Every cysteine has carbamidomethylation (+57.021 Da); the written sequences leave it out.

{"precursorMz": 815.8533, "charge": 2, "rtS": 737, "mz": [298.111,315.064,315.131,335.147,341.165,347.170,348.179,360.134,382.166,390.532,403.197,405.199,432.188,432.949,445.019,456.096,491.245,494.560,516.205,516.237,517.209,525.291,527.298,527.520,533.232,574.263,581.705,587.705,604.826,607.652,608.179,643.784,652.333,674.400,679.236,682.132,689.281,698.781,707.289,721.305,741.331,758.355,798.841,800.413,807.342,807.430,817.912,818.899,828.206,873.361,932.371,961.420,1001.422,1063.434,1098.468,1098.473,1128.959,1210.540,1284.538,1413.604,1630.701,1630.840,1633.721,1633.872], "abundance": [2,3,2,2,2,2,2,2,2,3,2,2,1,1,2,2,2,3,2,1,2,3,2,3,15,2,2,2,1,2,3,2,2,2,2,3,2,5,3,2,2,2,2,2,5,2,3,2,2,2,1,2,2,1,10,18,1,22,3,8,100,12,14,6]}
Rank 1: AFQGEPGANSHEACR [65%]
Peak identities:
1630.701  precursor
1098.473  y10
533.232  b5
807.342  precursor-NH3++
1284.538  y12
335.147  y2
1001.422  y9
347.170  b3
741.331  b8-NH3
758.355  b8
873.361  y7
516.205  b5-NH3
517.209  y4-H2O

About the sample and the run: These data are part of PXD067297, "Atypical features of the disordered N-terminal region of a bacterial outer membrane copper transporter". The specimen is from Caulobacter vibrioides NA1000. Conditions of this sample: strain: NA1000; medium: PYE. Digestion enzyme: trypsin. The instrument was timsTOF Pro.